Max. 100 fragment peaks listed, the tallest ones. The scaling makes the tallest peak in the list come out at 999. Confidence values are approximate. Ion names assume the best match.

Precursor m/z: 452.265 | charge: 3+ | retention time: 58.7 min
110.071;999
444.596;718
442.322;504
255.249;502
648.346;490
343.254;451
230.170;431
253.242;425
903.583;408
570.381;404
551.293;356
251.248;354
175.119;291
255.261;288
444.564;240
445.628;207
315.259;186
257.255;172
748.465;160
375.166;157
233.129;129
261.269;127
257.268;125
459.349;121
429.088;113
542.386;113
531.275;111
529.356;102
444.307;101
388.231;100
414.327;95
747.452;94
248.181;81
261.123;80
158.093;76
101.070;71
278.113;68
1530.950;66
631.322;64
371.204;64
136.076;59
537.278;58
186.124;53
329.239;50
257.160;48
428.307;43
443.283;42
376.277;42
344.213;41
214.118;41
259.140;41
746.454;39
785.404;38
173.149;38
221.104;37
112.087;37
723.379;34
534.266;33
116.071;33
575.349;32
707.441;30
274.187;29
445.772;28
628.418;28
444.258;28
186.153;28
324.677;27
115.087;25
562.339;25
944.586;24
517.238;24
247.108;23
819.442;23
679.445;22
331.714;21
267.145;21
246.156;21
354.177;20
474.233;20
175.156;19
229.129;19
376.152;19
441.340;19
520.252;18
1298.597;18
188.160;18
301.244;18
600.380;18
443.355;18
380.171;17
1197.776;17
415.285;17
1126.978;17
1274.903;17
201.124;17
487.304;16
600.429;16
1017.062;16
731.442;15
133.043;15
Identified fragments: 101.070 (Q immonium) | 110.071 (H immonium) | 112.087 (R-NH3 immonium) | 136.076 (Y immonium) | 158.093 (y1-NH3) | 175.119 (y1) | 230.170 (intact tag) | 257.160 (y2-NH3) | 274.187 (y2) | 315.259 (a1) | 324.677 (y5++) | 343.254 (b1) | 371.204 (y3-NH3) | 375.166 (int(PYN)) | 388.231 (y3) | 414.327 (a2) | 442.322 (b2) | 474.233 (int(PYNV)) | 534.266 (y4-NH3) | 542.386 (a3) | 551.293 (y4) | 570.381 (b3) | 631.322 (y5-NH3) | 648.346 (y5) | 679.445 (a4) | 707.441 (b4) | 785.404 (y6)
Interpretation: [+229.1629]-LVQHPYNVR
Confidence: very high, 99%
Modified residues: a TMT 6/10/11-plex tag on the N-terminus
Molecular formula: C59[13C]4H100N17[15N]O15
Theoretical neutral mass: 1353.7720 Da
Protein match: Synaptophysin-like protein 1 (A0A3Q2E4W1)
Taxon: Cyprinodon variegatus
Neutral mass: 1353.773 Da

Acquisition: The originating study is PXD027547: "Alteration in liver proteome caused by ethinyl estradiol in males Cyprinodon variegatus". Origin (species): Cyprinodon variegatus. The sample: run type: fraction series; material: liver; sex: male; TMT mix: 5 ethinyl estradiol 100 ng/L pools and 5 solvent control (DMSO) pools; time: 7 days exposure. Protein digestion was performed with trypsin. The spectra were recorded on LTQ Orbitrap Elite.